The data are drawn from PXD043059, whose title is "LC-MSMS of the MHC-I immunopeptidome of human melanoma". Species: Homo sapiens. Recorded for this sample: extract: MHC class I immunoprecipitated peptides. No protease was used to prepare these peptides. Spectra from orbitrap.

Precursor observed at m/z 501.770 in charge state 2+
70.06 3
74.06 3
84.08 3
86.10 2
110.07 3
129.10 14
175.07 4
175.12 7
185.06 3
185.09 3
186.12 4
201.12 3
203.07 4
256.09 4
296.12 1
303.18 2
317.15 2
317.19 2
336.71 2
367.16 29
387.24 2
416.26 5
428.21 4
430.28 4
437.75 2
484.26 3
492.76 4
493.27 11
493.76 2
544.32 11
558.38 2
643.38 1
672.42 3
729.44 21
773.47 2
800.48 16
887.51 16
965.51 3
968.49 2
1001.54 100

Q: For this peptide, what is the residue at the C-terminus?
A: R = arginine.

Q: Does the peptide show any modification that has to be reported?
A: No, there is none to report.

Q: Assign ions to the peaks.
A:
175.12,y1 +R
303.18,y2 +Q
416.26,y3 +L
544.32,y4 +Q
672.42,y5 +K
336.71,y5²⁺
729.44,y6 +G
800.48,y7 +A
887.51,y8 +S
203.07,b2 +DS
185.06,b2-H2O
256.09,b3-H2O
175.07,a2
492.76,p-H2O²⁺
84.08,imm K-NH3
86.10,imm L/I

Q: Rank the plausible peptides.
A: DSAGKQLQR
Match probability: 99%

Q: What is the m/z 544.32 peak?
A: m/z: 544.32 | Ion: y4 | Description: the last 4 residues (QLQR), charge 1+

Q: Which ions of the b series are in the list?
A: b2.

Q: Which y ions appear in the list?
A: y1, y2, y3, y4, y5, y6, y7 and y8.

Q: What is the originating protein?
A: Multidrug resistance-associated protein 1 (ABCC1, P33527), residues 904 to 912.